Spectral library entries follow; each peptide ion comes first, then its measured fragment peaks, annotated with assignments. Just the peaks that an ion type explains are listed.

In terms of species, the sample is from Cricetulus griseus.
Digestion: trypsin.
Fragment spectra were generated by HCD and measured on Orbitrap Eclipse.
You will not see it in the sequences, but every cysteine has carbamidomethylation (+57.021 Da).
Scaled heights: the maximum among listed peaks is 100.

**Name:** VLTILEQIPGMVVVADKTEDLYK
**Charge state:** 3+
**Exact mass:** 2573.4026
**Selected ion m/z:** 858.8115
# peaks
[185.164,24] = a2, [213.160,32] = b2, [286.121,9] = internal PGM, [296.198,32] = b3-18, [310.215,8] = internal LTI-18, [314.207,33] = b3, [328.222,9] = internal LTI, [371.192,33] = internal LEQ, [385.188,10] = internal PGMV, [399.298,6] = a4
[409.282,19] = b4-18, [423.259,5] = y3, [427.292,11] = b4, [832.929,59] = y15^2+, [833.431,100] = y15^2+ isotope, [889.471,18] = y16^2+, [896.460,7] = y7, [944.993,7] = y17-17^2+, [1009.513,9] = y18-17^2+, [1018.039,7] = y18^2+
[1082.542,14] = y9, [1181.605,17] = y10, [1280.659,16] = y11, [1281.671,16] = y11 isotope, [1664.875,33] = y15
Confidence in the match: highly likely

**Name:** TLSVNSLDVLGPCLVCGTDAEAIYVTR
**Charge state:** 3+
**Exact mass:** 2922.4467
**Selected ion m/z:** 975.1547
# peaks
[202.081,7] = internal NS, [215.139,15] = b2, [258.091,12] = internal PC, [276.167,17] = y2, [315.110,14] = internal GPC, [375.235,17] = y3, [383.232,7] = b4-18, [428.195,14] = internal LGPC, [470.244,8] = internal PCLV, [538.296,40] = y4
[651.385,15] = y5, [678.320,8] = y12^2+, [678.819,10] = y12^2+ isotope, [722.416,18] = y6, [830.427,13] = b8, [851.457,23] = y7, [911.476,15] = b9-18, [912.952,9] = y16^2+, [913.448,16] = y16^2+ isotope, [922.489,40] = y8
[932.445,11] = y17-18^2+, [941.439,9] = y17^2+, [1037.535,23] = y9, [1042.573,15] = b10, [1081.598,10] = b11-18, [1138.573,13] = y10, [1195.593,62] = y11, [1337.621,14] = y12-18, [1338.618,20] = y12-17, [1339.662,9] = b13-17
[1355.634,100] = y12, [1454.702,33] = y13
Confidence in the match: almost certain

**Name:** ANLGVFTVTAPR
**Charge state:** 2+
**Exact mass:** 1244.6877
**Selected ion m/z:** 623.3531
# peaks
[145.097,16] = internal TA-28, [169.060,7] = b2-17, [171.113,6] = internal LG, [173.091,10] = internal TA, [175.119,7] = y1, [186.087,58] = b2, [201.123,6] = internal TV, [228.136,7] = internal NL, [272.170,7] = y2, [299.173,10] = b3
[314.172,7] = y6-17^2+, [339.166,18] = b4-17, [356.192,11] = b4, [444.257,15] = y4, [543.324,16] = y5, [644.372,37] = y6, [791.439,100] = y7, [802.436,7] = b8, [890.506,23] = y8, [947.530,72] = y9
[1060.613,12] = y10
Confidence in the match: highly likely

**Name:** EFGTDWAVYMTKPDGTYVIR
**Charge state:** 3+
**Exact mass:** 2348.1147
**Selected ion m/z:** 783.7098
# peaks
[175.119,7] = y1, [230.150,19] = internal TK, [235.145,3] = internal VY-28, [249.123,50] = a2, [258.123,7] = internal WA, [259.107,19] = b2-18, [263.140,5] = internal VY, [267.117,3] = internal YM-28, [277.118,7] = b2, [295.111,4] = internal YM
[302.113,4] = internal DW, [316.127,3] = b3-18, [334.177,5] = internal AVY, [357.193,3] = internal WAV, [361.188,3] = internal MTK, [373.149,9] = internal DWA, [396.158,3] = internal YMT, [417.177,6] = b4-18, [460.745,6] = y8^2+, [472.222,3] = internal DWAV
[524.794,8] = y9^2+, [532.206,12] = b5-18, [575.314,4] = y10^2+, [640.838,10] = y11^2+, [708.404,19] = y6, [718.285,7] = b6-18, [722.366,35] = y12^2+, [771.900,18] = y13^2+, [789.314,7] = b7-18, [807.420,32] = y14^2+
[823.418,6] = y7, [900.460,19] = y15^2+, [920.481,100] = y8, [957.972,18] = y16^2+, [1008.493,4] = y17^2+, [1028.499,4] = y18-17^2+, [1037.009,23] = y18^2+, [1037.509,32] = y18^2+ isotope, [1048.577,13] = y9, [1149.622,20] = y10
[1280.661,16] = y11, [1443.732,17] = y12, [1542.798,4] = y13
Confidence in the match: almost certain

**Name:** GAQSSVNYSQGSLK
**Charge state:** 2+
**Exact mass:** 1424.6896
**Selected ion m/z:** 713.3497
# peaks
[198.087,11] = internal QS-18, [200.103,9] = internal AQ, [216.098,15] = internal QS, [229.127,6] = a3, [257.124,27] = b3, [260.196,11] = y2, [344.158,15] = b4, [347.227,9] = y3, [404.251,24] = y4, [413.178,9] = b5-18
[512.247,13] = b6-18, [532.307,12] = y5, [619.340,55] = y6, [640.321,29] = y12-18^2+, [782.401,41] = y7, [879.411,12] = y8-17, [896.445,100] = y8, [995.515,59] = y9, [1064.527,7] = y10-18, [1082.546,58] = y10
[1151.556,8] = y11-18, [1152.557,10] = y11-17, [1169.574,91] = y11, [1280.608,11] = y12-17
Confidence in the match: almost certain